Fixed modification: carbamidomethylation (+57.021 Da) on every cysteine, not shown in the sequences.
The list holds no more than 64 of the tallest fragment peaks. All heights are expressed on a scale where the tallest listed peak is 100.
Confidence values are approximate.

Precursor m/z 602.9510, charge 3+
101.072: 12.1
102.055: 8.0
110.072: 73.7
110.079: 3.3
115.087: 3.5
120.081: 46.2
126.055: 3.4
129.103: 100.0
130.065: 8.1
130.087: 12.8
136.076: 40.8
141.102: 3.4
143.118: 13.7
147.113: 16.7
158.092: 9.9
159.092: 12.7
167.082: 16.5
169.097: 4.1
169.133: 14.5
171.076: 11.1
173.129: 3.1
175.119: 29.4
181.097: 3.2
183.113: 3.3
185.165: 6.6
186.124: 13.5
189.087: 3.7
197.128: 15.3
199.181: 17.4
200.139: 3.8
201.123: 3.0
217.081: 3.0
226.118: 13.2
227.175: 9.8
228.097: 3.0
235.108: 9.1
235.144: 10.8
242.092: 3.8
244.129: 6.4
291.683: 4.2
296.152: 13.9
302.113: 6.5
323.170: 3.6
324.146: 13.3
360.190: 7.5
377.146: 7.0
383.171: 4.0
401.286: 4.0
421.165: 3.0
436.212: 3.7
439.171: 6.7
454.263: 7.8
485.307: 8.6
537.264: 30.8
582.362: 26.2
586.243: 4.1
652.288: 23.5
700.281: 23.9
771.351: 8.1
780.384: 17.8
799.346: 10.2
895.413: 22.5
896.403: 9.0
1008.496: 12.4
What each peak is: 175.119 (y1); 436.212 (y4); 537.264 (y5); 652.288 (y6); 780.384 (y7); 895.413 (y8); 1008.496 (y9); 324.146 (b2); 439.171 (b3); 586.243 (b4); 700.281 (b5); 799.346 (b6); 158.092 (y1-NH3); 421.165 (b3-H2O); 296.152 (a2); 171.076 (int(TS-H2O)); 189.087 (int(TS)); 217.081 (int(DT)); 244.129 (int(DK)); 302.113 (int(WD)); 377.146 (int(DFN)); 110.072 (immonium H); 120.081 (immonium F); 159.092 (immonium W)
Top candidate: HWDFNVIDKDTSSSR 0.99
Modified residues: none
Elemental formula: C78H115N23O27
Mass error: -1.2 ppm
Explained intensity: 46%
Cleavages seen: 11 of 14
Protein: Phospholipase B-like 1 (PLBD1, Q6P4A8)
Taxon: Homo sapiens
Observed mass: 1805.831 Da
Residues the ladder does not order: H1-W2

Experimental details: The sample was prepared from Homo sapiens. Recorded for this sample: material: peripheral blood mononuclear cells; treatment: inflammatory stimulation; extract: cytoplasmic protein fraction; method: Q Exactive, shotgun LC-MS/MS. The protein sample was treated with trypsin for digestion. Acquired with HCD fragmentation.